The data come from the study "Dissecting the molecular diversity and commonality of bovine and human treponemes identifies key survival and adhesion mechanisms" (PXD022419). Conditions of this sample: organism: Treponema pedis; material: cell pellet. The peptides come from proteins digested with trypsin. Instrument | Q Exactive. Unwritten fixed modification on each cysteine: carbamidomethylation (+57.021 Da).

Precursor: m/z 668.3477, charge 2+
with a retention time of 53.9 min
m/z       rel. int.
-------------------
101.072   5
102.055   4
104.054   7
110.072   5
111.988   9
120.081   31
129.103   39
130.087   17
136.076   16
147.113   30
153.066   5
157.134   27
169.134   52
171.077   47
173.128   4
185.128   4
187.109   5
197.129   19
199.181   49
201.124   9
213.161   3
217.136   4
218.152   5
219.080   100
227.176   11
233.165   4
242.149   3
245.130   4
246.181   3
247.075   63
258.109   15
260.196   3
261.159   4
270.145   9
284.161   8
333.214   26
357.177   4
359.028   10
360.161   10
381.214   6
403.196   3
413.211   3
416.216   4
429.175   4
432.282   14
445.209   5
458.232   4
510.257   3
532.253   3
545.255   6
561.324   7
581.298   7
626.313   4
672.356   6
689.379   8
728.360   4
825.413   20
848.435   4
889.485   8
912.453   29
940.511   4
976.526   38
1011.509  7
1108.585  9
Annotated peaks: 101.072 is immonium Q; 102.055 is immonium E; 104.054 is immonium M; 129.103 is y1-H2O; 130.087 is y1-NH3; 147.113 is y1; 219.080 is a2; 246.181 is y2; 247.075 is b2; 333.214 is y3; 357.177 is internal QEV; 360.161 is b3; 416.216 is internal SSIQ; 429.175 is b4-H2O; 432.282 is y4; 561.324 is y5; 672.356 is y6-NH3; 689.379 is y6; 976.526 is y9
Peptide call: DMLSSIQEVSVK
Match confidence: near certain
PTMs: none | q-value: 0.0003 | Precursor neutral mass: 1334.681 Da